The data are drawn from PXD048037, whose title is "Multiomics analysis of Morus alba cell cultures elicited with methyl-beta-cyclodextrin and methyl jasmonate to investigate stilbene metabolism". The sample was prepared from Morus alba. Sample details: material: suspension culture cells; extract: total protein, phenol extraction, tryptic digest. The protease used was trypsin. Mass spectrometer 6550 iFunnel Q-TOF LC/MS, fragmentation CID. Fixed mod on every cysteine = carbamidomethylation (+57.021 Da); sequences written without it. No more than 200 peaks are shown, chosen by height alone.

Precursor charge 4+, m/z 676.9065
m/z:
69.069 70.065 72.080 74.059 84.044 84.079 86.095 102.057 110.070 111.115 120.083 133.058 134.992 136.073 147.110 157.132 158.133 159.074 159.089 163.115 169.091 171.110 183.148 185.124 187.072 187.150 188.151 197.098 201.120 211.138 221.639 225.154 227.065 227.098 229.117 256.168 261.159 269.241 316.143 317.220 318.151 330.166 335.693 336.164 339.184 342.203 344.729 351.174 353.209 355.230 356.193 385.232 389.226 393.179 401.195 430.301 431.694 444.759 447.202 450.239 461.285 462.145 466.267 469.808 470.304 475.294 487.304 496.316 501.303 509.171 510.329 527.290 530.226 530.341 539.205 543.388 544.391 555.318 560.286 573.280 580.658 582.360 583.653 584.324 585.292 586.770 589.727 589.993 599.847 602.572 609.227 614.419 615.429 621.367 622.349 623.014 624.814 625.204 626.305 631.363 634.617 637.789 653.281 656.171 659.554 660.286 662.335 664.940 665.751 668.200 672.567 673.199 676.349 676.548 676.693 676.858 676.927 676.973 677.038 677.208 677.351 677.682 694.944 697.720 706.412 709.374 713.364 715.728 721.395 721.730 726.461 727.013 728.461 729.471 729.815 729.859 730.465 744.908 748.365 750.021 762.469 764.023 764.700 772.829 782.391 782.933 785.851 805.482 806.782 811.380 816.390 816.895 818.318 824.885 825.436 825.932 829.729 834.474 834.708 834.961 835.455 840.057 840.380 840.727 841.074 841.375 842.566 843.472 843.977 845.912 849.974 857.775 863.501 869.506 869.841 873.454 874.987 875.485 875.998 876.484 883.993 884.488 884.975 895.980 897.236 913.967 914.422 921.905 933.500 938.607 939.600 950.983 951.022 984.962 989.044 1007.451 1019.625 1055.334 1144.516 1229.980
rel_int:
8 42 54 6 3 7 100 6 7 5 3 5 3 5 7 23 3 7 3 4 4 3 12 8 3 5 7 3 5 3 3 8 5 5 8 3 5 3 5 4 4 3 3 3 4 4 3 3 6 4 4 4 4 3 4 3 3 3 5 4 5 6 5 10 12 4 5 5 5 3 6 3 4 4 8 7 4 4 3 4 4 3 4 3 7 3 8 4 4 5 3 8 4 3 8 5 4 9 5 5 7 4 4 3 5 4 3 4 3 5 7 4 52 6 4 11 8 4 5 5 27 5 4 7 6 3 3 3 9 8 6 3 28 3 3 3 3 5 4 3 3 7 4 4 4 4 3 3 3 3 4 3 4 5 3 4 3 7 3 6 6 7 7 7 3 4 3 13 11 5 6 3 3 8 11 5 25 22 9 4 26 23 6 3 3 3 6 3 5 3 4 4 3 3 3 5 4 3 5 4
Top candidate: VGLLHTLATLPTHPESVPINALIAVK
Conf.: strong, 85%
Alternatives: something unlisted, very weak, 15%
Mods: none
Precursor error: +10.4 ppm
Share of listed intensity explained: 38%
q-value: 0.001
Protein match: biotin synthase (L484_024696, W9RFB7)
Protein positions: 241-266
Precursor neutral mass: 2703.597 Da
Order not fixed by the main ion series: V1-T6, L7-A8, T9-L10, P11-S16, P18-I19, A24-V25
Ion assignments:
m/z 70.065: Imm-P
m/z 72.080: Imm-V
m/z 74.059: y1++
m/z 84.044: Imm-E-H2O
m/z 84.079: Imm-K-NH3
m/z 86.095: Imm-L/I
m/z 110.070: Imm-H
m/z 147.110: y1
m/z 171.110: internal GL
m/z 317.220: y3
m/z 318.151: internal PTH-H2O
m/z 336.164: internal PTH
m/z 430.301: y4
m/z 444.759: b9-H2O++
m/z 461.285: y9-NH3++
m/z 469.808: y9++
m/z 501.303: b10-H2O++
m/z 543.388: y5
m/z 544.391: y5 13C
m/z 614.419: y6
m/z 621.367: b6
m/z 697.720: b20+++
m/z 721.395: b21+++
m/z 721.730: b21+++ 13C
m/z 728.461: y7
m/z 729.471: y7 13C
m/z 805.482: b8
m/z 825.436: b16-H2O++
m/z 825.932: b16-H2O++ 13C
m/z 834.474: b16++
m/z 834.961: y16-NH3++
m/z 835.455: y16-NH3++ 13C
m/z 843.472: y16++
m/z 843.977: y16++ 13C
m/z 874.987: b17-H2O++
m/z 875.485: b17-H2O++ 13C
m/z 883.993: b17++
m/z 884.488: b17++ 13C
m/z 938.607: y9
m/z 989.044: b19++
m/z 1019.625: b10